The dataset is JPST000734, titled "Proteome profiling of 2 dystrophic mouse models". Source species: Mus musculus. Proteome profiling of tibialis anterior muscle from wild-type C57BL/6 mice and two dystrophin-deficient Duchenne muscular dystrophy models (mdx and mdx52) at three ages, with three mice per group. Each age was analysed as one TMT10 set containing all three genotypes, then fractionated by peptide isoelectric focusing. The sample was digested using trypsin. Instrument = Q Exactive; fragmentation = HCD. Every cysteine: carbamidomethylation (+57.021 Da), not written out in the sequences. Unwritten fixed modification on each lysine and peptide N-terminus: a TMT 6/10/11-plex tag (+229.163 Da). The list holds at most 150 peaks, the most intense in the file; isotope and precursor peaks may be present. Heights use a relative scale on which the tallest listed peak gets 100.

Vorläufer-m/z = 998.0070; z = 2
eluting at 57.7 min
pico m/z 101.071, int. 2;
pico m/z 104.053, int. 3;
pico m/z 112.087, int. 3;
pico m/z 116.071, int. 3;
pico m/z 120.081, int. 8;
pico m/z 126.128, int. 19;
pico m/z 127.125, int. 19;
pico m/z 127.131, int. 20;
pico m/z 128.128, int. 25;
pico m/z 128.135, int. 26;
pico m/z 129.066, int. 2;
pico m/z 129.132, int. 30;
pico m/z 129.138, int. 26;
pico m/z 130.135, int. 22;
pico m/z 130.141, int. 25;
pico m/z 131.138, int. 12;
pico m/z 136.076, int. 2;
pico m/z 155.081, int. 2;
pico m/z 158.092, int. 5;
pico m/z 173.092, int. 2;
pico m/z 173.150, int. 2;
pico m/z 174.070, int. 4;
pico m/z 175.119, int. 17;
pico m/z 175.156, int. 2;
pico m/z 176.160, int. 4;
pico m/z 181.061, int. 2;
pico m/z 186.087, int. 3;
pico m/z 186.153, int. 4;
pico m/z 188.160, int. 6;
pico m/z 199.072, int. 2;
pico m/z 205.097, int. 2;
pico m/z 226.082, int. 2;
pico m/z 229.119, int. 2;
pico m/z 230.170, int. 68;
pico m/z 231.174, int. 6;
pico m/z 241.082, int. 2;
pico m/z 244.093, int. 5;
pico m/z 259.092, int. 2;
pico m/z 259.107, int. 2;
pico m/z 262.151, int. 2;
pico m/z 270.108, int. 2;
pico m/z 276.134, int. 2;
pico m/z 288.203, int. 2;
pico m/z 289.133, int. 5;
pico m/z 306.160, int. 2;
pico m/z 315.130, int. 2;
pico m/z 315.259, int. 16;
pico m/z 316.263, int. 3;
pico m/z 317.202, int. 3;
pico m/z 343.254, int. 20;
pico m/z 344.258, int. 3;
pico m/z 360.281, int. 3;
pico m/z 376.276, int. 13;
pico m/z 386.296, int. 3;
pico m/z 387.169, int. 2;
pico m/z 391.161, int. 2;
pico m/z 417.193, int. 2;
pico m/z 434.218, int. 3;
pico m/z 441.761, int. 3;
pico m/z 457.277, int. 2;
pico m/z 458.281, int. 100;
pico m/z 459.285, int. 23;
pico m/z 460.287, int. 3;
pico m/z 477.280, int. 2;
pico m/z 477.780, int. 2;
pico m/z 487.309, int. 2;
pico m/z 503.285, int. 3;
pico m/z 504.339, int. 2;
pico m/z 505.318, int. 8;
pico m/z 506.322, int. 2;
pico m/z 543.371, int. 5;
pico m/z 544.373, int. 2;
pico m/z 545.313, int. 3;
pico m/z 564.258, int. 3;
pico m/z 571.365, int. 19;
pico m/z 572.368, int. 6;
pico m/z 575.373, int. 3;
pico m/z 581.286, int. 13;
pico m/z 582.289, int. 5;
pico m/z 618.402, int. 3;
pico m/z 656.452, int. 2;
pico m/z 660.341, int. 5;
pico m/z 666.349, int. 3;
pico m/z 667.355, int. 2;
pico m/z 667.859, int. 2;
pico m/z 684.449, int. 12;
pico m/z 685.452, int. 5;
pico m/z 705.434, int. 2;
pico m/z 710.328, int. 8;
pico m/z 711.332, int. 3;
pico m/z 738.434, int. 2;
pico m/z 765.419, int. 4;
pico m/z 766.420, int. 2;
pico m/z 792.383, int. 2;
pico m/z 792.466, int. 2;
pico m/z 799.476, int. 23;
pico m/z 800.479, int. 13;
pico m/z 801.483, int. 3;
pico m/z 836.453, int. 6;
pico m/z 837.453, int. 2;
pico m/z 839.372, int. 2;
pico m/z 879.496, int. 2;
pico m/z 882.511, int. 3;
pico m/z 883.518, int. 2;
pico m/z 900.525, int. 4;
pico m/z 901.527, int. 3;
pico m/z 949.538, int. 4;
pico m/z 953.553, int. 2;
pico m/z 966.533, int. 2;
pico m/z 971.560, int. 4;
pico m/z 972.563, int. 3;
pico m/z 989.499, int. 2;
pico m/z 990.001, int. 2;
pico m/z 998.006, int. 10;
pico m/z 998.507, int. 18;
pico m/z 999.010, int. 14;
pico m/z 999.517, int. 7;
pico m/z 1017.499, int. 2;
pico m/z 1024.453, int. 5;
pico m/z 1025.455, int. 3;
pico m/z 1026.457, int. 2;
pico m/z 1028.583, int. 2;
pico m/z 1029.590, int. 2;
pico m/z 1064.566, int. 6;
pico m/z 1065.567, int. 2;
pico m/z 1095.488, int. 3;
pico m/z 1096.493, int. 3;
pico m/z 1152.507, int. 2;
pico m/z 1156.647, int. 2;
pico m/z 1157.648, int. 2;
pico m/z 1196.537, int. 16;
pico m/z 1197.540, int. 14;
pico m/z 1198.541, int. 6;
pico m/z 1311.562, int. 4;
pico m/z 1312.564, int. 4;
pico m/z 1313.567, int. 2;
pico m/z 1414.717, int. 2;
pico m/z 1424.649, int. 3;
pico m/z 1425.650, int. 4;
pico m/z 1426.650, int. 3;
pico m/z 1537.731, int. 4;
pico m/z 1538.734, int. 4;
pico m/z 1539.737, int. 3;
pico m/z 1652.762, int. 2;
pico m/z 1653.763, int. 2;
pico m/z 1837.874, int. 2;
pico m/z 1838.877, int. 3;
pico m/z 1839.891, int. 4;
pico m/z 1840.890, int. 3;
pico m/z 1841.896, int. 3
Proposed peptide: LDILDTAGQEEFGAMR - very high, 99%
PTMs: only the fixed ones | Molecular formula: C83[13C]4H140N21[15N]O29S | Explained intensity: 83% | Bond coverage: 14 of 15 | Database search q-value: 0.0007 | Observed mass: 1993.999 Da | Residues the ladder does not order: G13-A14
Explained peaks: y1 175.12 | y2 306.16 | y4 434.22 | y5 581.29 | y6 710.33 | y7 839.37 | y9 1024.45 | y10 1095.49 | y11 1196.54 | y12 1311.56 | y13 1424.65 | y14 1537.73 | y15 1652.76 | b1 343.25 | b2 458.28 | b3 571.37 | b4 684.45 | b5 799.48 | b6 900.53 | b7 971.56 | b8 1028.58 | b9 1156.65 | b11 1414.72 | y1-NH3 158.09 | y2-NH3 289.13 | y4-NH3 417.19 | y5-NH3 564.26 | b6-H2O 882.51 | b7-H2O 953.55 | a1 315.26 | a3 543.37 | a4 656.45 | prec-NH3^2+ 989.50 | prec^2+ 998.01 | internal AG 129.07 | internal TA-H2O 155.08 | internal TA 173.09 | internal GQ 186.09 | internal FG 205.10 | internal DI 229.12 | internal EE-H2O 241.08 | internal EE 259.09 | internal FGA 276.13 | internal GQE 315.13 | imm Q 101.07 | imm M 104.05 | imm R-NH3 112.09 | imm F 120.08 | cleaved tag 230.17 | reporter 126.13 | reporter 127.13 | reporter 127.13 | reporter 128.13 | reporter 128.14 | reporter 129.13 | reporter 129.14 | reporter 130.14 | reporter 130.14 | reporter 131.14 | cleaved tag isotope 231.17 | a1 isotope 316.26 | b1 isotope 344.26 | b2 isotope 459.29 | b2 2nd isotope 460.29 | a3 isotope 544.37 | b3 isotope 572.37 | y5 isotope 582.29 | b4 isotope 685.45 | y6 isotope 711.33 | b5 isotope 800.48 | b5 2nd isotope 801.48 | b6-H2O isotope 883.52 | b6 isotope 901.53 | b7 isotope 972.56 | prec-NH3^2+ isotope 990.00 | prec^2+ isotope 998.51 | prec^2+ 2nd isotope 999.01 | prec^2+ 3rd isotope 999.52 | y9 isotope 1025.46 | y9 2nd isotope 1026.46 | b8 isotope 1029.59 | y10 isotope 1096.49 | b9 isotope 1157.65 | y11 isotope 1197.54 | y11 2nd isotope 1198.54 | y12 isotope 1312.56 | y12 2nd isotope 1313.57 | y13 isotope 1425.65 | y13 2nd isotope 1426.65 | y14 isotope 1538.73 | y14 2nd isotope 1539.74 | y15 isotope 1653.76